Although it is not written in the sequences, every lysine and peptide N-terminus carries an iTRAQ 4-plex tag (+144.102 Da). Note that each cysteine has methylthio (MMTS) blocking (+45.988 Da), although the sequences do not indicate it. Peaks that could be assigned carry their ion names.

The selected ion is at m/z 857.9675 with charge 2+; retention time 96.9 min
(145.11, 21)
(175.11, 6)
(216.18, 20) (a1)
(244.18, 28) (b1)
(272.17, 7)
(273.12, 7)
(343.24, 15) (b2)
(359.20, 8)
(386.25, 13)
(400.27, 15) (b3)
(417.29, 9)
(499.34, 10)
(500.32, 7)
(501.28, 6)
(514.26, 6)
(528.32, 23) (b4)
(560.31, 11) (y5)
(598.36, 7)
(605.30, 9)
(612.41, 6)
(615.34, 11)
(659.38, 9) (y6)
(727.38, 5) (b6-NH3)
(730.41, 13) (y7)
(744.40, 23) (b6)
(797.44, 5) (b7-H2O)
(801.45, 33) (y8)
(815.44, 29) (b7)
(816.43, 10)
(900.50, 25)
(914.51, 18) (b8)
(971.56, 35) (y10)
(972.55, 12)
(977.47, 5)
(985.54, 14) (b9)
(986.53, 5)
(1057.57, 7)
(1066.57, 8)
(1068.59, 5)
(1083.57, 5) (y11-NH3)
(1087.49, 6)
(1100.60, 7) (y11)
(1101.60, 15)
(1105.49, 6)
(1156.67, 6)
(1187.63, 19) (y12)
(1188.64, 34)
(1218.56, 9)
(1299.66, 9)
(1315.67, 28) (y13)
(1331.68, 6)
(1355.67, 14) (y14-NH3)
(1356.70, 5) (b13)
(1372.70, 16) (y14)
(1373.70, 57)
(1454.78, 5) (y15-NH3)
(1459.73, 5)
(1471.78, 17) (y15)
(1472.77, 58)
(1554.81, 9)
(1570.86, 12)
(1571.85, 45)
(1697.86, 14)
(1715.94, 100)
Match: VVGQSEAVAAVSNAIR (confident, 99%)
Formula: C70[13C]3H127N22[15N]O24
Monoisotopic mass: 1713.9495 Da
Precursor error: -16.9 ppm
Matched intensity: 41%
Species: Acidithiobacillus ferrooxidans
Neutral mass: 1713.920 Da
Probable second peptide in the scan: LQIIQQEDFGEPR (2+), giving 272.17 is y2, 386.25 is b2, 499.34 is b3, 605.30 is y5, 1105.49 is y9, 1218.56 is y10

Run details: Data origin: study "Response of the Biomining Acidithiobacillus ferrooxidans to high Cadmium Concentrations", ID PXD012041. Sampled organism(s): Acidithiobacillus ferrooxidans ATCC 53993. Conditions of this sample: strain: ATCC 53993; material: cells; itraq mix: control (114), adapted to 100 mM CdSO4 (115), 60 min shock in 75 mM CdSO4 (116). Digest: trypsin. The experiment used TripleTOF 5600 as its mass spectrometer.